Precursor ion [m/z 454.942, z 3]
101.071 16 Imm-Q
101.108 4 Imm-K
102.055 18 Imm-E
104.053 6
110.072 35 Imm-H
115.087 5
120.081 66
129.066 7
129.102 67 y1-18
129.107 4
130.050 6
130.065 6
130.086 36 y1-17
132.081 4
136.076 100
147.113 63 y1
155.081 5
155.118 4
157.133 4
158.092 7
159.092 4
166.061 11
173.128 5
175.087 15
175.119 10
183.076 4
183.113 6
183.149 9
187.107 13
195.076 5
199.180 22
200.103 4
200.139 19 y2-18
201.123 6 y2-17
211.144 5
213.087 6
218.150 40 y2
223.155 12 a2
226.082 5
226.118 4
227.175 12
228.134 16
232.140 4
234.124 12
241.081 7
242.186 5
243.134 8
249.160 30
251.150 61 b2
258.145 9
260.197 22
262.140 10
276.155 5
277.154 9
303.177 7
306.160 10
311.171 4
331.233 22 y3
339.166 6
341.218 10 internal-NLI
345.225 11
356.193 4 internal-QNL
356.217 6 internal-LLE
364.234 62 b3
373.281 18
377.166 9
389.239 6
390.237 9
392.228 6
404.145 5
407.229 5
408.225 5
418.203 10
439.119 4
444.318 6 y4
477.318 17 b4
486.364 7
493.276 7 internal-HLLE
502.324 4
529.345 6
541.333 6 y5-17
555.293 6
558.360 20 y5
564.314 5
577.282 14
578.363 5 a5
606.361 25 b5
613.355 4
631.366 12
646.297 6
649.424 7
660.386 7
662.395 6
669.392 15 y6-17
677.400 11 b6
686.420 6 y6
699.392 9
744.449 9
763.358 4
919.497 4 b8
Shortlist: {"IHLLEAQNLIAK": 0.99}
Modified residues: none
Elemental formula: C62H107N17O17
Bond coverage: 10 of 11
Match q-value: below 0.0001
Organism: Dicentrarchus labrax
Order not shown by the fragments: I1-H2

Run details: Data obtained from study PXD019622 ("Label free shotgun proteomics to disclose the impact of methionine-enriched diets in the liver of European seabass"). The sample was obtained from Dicentrarchus labrax. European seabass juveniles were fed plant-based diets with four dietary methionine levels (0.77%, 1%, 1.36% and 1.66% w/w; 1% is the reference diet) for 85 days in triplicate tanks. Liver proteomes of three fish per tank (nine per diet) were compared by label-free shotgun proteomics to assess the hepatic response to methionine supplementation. Experimental condition: material: liver; time: 85 days of feeding. Digestion protease: trypsin. Acquisition instrument: Q Exactive.